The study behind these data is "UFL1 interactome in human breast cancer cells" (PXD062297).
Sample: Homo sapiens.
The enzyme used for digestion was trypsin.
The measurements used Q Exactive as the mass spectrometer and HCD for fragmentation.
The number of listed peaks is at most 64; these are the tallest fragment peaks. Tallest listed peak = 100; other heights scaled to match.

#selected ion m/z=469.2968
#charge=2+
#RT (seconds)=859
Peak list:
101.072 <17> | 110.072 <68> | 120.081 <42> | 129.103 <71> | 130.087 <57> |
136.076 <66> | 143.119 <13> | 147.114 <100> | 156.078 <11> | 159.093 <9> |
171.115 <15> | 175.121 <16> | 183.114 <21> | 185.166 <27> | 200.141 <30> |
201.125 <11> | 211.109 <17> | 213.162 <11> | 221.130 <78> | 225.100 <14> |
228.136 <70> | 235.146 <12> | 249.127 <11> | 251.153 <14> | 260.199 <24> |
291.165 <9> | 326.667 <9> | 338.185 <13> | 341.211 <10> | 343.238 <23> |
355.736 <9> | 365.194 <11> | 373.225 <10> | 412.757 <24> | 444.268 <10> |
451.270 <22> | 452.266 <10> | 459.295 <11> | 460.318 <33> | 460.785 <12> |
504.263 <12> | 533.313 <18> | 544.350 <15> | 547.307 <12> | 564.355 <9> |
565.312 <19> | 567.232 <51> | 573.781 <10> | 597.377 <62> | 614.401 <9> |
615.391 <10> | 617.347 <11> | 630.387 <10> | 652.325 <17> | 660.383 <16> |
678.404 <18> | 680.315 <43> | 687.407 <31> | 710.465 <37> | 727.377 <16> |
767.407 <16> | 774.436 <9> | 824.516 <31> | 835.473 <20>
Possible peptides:
#1 LNIHSIIK (prob. 99%)
Mods: none
Calculated mass: 936.5757 Da
Precursor error: +3.6 ppm
Matched intensity: 49%
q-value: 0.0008
Protein match: Dynamin-binding protein (DNMBP, Q6XZF7)
Taxon: Homo sapiens
Precursor neutral mass: 936.579 Da
Fragment assignments: 110.07 Imm-H, 129.10 y1-H2O, 130.09 y1-NH3, 147.11 y1, 200.14 a2, 211.11 b2-NH3, 228.14 b2, 260.20 y2, 338.19 int. IHS, 355.74 y6++, 365.19 int. NIH, 412.76 y7++, 451.27 int. IHSI, 460.32 y4, 460.79 precursor-NH3++, 547.31 b5-H2O, 565.31 b5, 597.38 y5, 660.38 b6-H2O, 678.40 b6, 710.47 y6, 824.52 y7